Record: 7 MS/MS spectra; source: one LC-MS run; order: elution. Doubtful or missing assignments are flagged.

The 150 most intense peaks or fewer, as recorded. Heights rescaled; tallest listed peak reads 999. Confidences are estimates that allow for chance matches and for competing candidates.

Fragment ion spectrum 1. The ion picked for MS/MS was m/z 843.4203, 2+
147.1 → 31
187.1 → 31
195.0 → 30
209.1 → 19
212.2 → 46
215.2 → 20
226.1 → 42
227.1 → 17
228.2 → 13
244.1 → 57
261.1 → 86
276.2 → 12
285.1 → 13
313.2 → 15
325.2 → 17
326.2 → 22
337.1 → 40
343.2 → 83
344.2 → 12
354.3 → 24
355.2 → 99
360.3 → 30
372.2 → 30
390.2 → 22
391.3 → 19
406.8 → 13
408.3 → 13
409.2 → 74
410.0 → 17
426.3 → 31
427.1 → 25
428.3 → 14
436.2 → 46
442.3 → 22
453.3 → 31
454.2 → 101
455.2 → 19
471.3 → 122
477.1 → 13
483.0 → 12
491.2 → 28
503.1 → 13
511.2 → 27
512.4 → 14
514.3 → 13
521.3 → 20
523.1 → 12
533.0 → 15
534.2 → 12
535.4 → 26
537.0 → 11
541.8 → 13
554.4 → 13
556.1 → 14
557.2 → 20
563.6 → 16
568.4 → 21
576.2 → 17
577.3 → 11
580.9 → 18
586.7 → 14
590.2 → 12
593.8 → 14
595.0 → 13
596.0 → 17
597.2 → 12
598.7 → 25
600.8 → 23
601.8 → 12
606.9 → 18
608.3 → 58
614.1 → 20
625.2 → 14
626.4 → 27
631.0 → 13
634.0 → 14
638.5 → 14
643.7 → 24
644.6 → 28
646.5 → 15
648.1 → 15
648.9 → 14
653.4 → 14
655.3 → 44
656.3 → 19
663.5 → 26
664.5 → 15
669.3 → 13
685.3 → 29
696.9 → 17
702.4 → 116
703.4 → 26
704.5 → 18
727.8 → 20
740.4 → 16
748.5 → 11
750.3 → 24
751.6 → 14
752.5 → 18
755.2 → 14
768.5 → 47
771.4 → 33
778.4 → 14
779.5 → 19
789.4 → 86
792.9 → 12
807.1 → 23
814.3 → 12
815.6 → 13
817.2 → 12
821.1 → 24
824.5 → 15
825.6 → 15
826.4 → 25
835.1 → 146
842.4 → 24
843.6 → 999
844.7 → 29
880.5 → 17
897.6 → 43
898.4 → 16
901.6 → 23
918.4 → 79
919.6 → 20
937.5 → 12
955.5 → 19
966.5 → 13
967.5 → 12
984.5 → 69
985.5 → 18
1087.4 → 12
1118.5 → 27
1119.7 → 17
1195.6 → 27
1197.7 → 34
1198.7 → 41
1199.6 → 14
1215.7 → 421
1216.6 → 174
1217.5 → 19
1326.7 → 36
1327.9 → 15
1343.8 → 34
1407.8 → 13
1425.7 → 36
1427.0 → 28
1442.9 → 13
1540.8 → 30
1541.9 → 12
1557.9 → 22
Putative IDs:
  KDVQPSIESPNTENK	99%
Assignments: 147.1 [y1], 226.1 [b2-H2O], 244.1 [b2], 261.1 [y2], 325.2 [b3-H2O], 326.2 [b3-NH3], 343.2 [b3], 372.2 [y3-H2O], 390.2 [y3], 453.3 [b4-H2O], 454.2 [b4-NH3], 455.2 [b4-NH3 iso1], 471.3 [b4], 491.2 [y4], 568.4 [b5], 608.3 [y11++], 655.3 [b6], 656.3 [b6 iso1], 702.4 [y6], 703.4 [y6 iso1], 768.5 [b7], 771.4 [y7-H2O], 789.4 [y7], 880.5 [b8-NH3], 897.6 [b8], 918.4 [y8], 919.6 [y8 iso1], 966.5 [b9-H2O], 984.5 [b9], 985.5 [b9 iso1], 1118.5 [y10], 1119.7 [y10 iso1], 1195.6 [b11], 1197.7 [y11-H2O], 1198.7 [y11-NH3], 1199.6 [y11-NH3 iso1], 1215.7 [y11], 1216.6 [y11 iso1], 1326.7 [y12-NH3], 1327.9 [y12-NH3 iso1], 1343.8 [y12], 1425.7 [b13], 1540.8 [y14-NH3], 1541.9 [y14-NH3 iso1]

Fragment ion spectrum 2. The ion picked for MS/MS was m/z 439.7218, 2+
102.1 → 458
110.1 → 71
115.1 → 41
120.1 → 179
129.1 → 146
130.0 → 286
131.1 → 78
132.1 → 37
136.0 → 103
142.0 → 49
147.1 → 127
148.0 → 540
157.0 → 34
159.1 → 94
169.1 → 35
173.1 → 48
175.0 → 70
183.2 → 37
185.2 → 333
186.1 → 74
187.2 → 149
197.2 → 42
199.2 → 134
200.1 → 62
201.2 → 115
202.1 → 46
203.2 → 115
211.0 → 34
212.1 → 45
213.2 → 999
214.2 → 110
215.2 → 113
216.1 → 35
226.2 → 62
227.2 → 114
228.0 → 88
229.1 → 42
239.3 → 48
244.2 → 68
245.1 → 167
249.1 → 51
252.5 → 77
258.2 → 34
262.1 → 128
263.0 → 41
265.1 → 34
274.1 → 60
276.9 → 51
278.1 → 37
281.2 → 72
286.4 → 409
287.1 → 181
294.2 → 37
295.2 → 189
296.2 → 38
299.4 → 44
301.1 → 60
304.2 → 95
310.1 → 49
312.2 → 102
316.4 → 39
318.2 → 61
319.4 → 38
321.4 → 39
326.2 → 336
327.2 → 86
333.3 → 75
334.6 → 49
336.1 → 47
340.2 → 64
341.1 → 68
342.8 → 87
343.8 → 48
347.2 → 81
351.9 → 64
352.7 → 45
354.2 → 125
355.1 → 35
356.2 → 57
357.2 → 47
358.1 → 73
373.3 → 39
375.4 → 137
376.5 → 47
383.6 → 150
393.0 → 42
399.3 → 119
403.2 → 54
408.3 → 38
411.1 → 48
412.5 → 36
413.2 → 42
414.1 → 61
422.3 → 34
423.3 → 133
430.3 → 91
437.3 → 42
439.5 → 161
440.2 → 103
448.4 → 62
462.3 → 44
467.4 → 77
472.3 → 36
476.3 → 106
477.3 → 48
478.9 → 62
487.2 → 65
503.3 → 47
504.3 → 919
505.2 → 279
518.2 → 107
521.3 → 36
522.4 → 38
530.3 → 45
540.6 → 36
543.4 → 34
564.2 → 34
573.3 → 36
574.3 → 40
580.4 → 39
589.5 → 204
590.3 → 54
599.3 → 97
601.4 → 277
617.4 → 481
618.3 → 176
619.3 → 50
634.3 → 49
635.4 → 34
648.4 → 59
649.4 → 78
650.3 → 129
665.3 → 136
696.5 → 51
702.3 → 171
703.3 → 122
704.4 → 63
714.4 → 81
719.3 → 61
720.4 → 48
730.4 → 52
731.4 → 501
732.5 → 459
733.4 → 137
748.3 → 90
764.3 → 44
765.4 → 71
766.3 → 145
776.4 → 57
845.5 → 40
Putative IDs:
  FRAELNE	60%
  NFIENNK	10%
Assignments under the best match: 148.0 [y1], 262.1 [y2], 304.2 [b2], 347.2 [a3], 375.4 [b3 or y3], 504.3 [y4], 505.2 [y4 iso1], 617.4 [b5], 618.3 [b5 iso1], 714.4 [b6-NH3 or y6-NH3], 731.4 [y6]

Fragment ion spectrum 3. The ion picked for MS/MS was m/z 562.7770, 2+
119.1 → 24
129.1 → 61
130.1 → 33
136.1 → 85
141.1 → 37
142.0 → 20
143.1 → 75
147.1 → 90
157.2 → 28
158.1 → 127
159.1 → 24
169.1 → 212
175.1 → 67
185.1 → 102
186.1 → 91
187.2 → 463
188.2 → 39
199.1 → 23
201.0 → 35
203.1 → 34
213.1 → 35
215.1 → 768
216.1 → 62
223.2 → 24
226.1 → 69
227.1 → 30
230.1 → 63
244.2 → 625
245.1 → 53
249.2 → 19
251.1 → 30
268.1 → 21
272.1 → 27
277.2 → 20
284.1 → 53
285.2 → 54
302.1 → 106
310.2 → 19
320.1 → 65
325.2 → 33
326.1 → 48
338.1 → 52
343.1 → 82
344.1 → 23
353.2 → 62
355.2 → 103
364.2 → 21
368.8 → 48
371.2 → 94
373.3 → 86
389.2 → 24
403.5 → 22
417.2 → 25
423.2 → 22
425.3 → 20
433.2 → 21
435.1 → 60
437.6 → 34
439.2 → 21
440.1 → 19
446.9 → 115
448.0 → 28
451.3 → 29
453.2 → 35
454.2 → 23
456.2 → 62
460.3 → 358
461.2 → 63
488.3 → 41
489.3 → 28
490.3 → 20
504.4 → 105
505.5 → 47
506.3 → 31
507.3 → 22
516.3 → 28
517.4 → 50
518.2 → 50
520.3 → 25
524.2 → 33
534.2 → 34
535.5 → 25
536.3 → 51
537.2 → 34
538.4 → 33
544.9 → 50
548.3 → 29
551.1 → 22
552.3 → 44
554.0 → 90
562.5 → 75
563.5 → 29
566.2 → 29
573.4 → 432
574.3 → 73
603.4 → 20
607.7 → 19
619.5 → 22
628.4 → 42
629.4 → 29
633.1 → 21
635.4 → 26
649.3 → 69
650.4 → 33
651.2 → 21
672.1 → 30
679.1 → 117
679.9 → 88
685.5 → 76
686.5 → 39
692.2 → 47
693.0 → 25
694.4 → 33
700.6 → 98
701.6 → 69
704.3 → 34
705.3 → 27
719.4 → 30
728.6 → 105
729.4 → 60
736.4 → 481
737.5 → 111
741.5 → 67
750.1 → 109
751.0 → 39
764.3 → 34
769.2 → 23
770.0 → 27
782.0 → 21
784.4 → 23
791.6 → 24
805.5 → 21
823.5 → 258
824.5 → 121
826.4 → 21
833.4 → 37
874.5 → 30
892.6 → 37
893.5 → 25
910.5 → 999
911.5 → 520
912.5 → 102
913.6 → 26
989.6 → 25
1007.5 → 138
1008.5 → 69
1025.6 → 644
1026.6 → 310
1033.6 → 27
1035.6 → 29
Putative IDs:
  VDSSYISEPK	99%
Assignments: 136.1 [immonium Y], 147.1 [y1], 187.2 [a2], 215.1 [b2], 226.1 [y2-H2O], 244.2 [y2], 284.1 [b3-H2O], 302.1 [b3], 355.2 [y3-H2O], 371.2 [b4-H2O], 373.3 [y3], 389.2 [b4], 446.9 [y8-H2O++], 460.3 [y4], 461.2 [y4 iso1], 504.4 [y9-H2O++], 552.3 [b5], 554.0 [parent-H2O++], 573.4 [y5], 574.3 [y5 iso1], 719.4 [y6-NH3], 736.4 [y6], 737.5 [y6 iso1], 805.5 [y7-H2O], 823.5 [y7], 824.5 [y7 iso1], 910.5 [y8], 911.5 [y8 iso1], 1007.5 [y9-H2O], 1025.6 [y9], 1026.6 [y9 iso1]

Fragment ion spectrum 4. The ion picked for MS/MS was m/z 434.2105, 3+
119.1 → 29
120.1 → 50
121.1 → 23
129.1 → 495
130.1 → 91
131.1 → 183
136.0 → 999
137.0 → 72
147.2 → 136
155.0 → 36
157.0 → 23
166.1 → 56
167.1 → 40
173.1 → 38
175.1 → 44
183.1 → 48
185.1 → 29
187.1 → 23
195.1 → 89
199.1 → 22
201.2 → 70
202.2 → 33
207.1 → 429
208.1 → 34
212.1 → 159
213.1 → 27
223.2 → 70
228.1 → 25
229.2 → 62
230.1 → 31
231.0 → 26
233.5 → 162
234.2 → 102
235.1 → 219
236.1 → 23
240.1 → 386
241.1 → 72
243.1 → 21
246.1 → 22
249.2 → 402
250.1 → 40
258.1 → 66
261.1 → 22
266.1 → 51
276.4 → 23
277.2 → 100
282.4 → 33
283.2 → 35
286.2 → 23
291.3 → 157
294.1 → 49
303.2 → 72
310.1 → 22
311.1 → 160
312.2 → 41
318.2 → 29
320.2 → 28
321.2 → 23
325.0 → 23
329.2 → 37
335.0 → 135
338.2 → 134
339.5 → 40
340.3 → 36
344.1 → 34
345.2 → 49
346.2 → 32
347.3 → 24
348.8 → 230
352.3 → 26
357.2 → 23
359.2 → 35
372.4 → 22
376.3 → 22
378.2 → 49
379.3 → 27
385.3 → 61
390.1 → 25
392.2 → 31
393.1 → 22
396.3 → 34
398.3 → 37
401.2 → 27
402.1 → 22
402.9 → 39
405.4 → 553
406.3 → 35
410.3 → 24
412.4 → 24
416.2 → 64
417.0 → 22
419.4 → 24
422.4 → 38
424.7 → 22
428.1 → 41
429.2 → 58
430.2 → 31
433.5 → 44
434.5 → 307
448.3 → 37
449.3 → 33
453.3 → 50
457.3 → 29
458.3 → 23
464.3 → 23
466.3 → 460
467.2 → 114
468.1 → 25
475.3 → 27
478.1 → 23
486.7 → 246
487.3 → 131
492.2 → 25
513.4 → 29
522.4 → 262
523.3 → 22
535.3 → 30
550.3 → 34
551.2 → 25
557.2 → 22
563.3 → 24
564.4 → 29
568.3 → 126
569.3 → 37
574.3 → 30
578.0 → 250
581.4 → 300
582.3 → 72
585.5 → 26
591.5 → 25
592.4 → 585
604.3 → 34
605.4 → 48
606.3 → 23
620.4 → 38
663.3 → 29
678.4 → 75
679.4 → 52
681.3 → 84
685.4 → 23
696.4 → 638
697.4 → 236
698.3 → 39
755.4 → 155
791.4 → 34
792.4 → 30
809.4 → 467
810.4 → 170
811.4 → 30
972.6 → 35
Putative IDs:
  EQAYLDDYRK	99%
Assignments: 129.1 [y1-H2O], 136.0 [immonium Y], 147.2 [y1], 240.1 [b2-H2O], 258.1 [b2], 291.3 [y4++], 311.1 [b3-H2O], 329.2 [b3], 348.8 [y5++ or y8+++], 405.4 [y6++], 466.3 [y3], 467.2 [y3 iso1], 486.7 [y7++], 492.2 [b4], 522.4 [y8++], 578.0 [b9++], 581.4 [y4], 582.3 [y4 iso1], 605.4 [b5], 606.3 [b5 iso1], 696.4 [y5], 697.4 [y5 iso1], 809.4 [y6], 810.4 [y6 iso1]

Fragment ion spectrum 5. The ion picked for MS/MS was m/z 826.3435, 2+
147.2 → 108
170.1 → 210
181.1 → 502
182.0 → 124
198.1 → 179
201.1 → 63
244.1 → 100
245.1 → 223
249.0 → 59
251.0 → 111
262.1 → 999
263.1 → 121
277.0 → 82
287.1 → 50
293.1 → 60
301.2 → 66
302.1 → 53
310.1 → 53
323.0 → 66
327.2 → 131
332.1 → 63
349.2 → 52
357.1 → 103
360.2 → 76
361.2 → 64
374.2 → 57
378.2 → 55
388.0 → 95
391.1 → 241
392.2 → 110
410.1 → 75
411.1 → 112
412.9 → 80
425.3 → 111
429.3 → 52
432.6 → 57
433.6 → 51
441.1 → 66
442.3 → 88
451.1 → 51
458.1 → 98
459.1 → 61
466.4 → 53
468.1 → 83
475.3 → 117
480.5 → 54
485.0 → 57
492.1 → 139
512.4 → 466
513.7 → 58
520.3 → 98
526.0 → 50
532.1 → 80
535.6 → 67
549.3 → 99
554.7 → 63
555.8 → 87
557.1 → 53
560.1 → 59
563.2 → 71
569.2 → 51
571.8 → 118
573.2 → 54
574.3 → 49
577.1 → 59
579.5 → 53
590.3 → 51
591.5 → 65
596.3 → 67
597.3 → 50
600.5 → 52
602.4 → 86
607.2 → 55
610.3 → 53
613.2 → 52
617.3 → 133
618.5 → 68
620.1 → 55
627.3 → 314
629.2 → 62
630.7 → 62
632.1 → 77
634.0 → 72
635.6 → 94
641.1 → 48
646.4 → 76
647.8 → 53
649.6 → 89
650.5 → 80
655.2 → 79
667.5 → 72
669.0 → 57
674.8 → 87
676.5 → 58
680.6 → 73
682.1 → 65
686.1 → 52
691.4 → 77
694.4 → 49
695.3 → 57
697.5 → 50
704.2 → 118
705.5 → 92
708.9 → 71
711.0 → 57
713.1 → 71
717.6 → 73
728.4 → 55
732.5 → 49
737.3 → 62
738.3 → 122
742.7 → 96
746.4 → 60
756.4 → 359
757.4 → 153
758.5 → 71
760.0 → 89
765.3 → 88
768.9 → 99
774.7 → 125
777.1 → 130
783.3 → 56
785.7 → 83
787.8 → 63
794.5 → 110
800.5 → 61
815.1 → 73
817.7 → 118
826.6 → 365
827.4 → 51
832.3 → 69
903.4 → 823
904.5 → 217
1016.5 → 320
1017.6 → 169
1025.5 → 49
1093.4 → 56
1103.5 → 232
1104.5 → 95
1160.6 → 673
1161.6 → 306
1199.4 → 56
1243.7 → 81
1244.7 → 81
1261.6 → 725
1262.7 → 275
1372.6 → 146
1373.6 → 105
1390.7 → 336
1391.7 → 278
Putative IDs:
  NM(ox)ETGSIFEDSYDK	99%
Assignments: 147.2 [y1], 244.1 [b2-H2O], 245.1 [b2-NH3 or y2-NH3], 262.1 [y2 or b2], 374.2 [b3-NH3], 391.1 [b3], 425.3 [y3], 475.3 [b4-NH3], 492.1 [b4], 512.4 [y4], 532.1 [b5-NH3], 549.3 [b5], 610.3 [y5-NH3], 627.3 [y5], 738.3 [y6-H2O], 756.4 [y6], 757.4 [y6 iso1], 817.7 [parent-H2O++], 903.4 [y7], 904.5 [y7 iso1], 1016.5 [y8], 1017.6 [y8 iso1], 1025.5 [b9], 1103.5 [y9], 1104.5 [y9 iso1], 1160.6 [y10], 1161.6 [y10 iso1], 1243.7 [y11-H2O], 1244.7 [y11-NH3], 1261.6 [y11], 1262.7 [y11 iso1], 1372.6 [b12-H2O or y12-H2O], 1390.7 [y12], 1391.7 [y12 iso1]

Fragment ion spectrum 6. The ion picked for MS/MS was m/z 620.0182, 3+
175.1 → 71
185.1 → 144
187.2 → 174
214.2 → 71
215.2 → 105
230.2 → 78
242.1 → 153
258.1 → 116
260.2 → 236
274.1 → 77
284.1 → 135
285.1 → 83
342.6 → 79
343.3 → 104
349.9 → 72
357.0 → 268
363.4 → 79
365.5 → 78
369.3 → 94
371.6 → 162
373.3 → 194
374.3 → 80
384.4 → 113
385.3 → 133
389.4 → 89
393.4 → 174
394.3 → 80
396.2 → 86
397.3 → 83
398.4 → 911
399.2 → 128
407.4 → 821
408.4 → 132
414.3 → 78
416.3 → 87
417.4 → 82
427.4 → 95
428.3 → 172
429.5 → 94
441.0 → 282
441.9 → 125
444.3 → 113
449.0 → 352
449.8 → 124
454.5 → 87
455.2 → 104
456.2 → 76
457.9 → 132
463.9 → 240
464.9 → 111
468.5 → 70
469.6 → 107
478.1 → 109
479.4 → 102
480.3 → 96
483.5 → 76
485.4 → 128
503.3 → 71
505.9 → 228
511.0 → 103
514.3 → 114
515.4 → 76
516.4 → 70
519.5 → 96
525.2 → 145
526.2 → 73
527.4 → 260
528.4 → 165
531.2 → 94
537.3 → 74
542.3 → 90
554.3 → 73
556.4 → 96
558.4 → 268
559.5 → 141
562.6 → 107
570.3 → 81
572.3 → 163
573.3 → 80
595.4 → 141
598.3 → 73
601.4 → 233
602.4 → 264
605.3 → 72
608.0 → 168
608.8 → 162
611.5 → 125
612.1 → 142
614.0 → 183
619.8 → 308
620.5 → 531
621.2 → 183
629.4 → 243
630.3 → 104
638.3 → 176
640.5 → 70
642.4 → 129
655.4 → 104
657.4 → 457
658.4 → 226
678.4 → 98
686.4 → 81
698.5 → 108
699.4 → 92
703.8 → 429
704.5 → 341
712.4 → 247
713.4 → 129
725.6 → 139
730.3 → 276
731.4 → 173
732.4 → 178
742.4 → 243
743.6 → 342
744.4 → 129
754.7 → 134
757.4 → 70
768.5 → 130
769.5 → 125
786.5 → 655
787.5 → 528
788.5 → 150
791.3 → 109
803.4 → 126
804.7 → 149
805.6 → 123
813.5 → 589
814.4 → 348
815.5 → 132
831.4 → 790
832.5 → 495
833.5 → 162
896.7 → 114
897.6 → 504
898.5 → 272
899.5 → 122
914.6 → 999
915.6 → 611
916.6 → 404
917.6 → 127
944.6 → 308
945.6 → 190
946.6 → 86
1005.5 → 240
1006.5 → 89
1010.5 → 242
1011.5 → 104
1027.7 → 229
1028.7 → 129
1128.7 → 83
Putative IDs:
  RISAGSGTTIQEVNALLK	99%
Assignments: 260.2 [y2], 373.3 [y3], 407.4 [b9-H2O++], 416.3 [b9++], 428.3 [b4], 444.3 [y4], 485.4 [b5], 554.3 [b6-H2O], 558.4 [y5], 572.3 [b6], 573.3 [b6 iso1], 601.4 [b12++ or a7], 629.4 [b7], 630.3 [b7 iso1], 640.5 [y6-NH3], 657.4 [y6], 658.4 [y6 iso1], 730.3 [b8], 743.6 [b15++], 786.5 [y7], 831.4 [b9], 832.5 [b9 iso1], 914.6 [y8], 915.6 [y8 iso1], 944.6 [b10], 945.6 [b10 iso1], 1027.7 [y9], 1028.7 [y9 iso1], 1128.7 [y10]

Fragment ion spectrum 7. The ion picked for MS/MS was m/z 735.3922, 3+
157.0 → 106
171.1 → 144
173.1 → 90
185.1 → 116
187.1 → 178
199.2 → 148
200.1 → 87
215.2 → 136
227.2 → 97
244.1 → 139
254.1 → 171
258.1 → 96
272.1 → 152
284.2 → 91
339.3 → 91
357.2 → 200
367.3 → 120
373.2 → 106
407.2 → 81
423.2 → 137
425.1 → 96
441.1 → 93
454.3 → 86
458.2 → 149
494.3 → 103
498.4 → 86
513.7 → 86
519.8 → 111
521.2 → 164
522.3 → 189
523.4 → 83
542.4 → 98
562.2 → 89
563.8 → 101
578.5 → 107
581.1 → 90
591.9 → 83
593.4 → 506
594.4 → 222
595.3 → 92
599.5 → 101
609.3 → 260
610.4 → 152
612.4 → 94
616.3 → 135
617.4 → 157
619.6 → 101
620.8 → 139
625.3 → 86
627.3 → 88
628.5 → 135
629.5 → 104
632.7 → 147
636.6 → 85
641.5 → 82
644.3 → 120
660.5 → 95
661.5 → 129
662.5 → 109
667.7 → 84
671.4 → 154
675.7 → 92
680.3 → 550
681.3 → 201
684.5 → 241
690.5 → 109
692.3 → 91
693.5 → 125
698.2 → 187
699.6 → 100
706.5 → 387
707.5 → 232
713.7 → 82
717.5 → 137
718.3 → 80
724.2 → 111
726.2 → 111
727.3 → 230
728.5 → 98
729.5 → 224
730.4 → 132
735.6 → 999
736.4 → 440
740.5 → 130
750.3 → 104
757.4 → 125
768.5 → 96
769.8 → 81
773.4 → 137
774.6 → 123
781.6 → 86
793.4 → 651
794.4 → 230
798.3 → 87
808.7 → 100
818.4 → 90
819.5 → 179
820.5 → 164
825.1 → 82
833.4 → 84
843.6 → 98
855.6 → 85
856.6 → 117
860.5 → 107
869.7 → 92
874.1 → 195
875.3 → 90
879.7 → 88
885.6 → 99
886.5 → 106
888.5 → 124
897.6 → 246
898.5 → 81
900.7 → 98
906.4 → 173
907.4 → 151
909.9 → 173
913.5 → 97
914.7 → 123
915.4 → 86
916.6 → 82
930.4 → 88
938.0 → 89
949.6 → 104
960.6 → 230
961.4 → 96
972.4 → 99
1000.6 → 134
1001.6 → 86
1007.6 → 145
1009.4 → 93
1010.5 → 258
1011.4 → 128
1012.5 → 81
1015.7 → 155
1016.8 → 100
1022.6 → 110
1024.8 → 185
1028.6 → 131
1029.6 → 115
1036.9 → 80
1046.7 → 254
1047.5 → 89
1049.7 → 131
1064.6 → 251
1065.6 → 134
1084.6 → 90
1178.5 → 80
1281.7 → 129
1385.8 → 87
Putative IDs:
  GVETAIRQNADTELIAVFTR	99%
Assignments: 157.0 [b2], 423.2 [y3], 458.2 [b5], 522.3 [y4], 523.4 [y4 iso1], 578.5 [b11++], 593.4 [y5], 594.4 [y5 iso1], 684.5 [b13-H2O++], 693.5 [b13++], 706.5 [y6], 707.5 [y6 iso1], 727.3 [b7], 728.5 [b7 iso1], 729.5 [parent-H2O+++], 819.5 [y7], 855.6 [b8], 874.1 [y15++], 1015.7 [b19++ or y18-H2O++], 1024.8 [y18++], 1049.7 [y9], 1385.8 [b13]

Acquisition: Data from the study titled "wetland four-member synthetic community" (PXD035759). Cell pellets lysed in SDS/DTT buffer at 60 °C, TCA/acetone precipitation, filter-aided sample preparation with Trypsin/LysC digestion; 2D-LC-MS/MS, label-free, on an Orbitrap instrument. Sample conditions: organism: Ruminiclostridium cellulolyticum + Desulfovibrio vulgaris + Methanospirillum hungatei + Methanosaeta concilii; strain: H10 + Hildenborough + JF-1 + GP6; material: cells (quad-culture cell pellet); medium: modified VM medium with 10 g/L cellulose. Proteins were subjected to digestion with trypsin. Instrument used: LTQ Orbitrap Elite. Fragmentation used: HCD. MS2 resolution: low (0.5 m/z tolerance).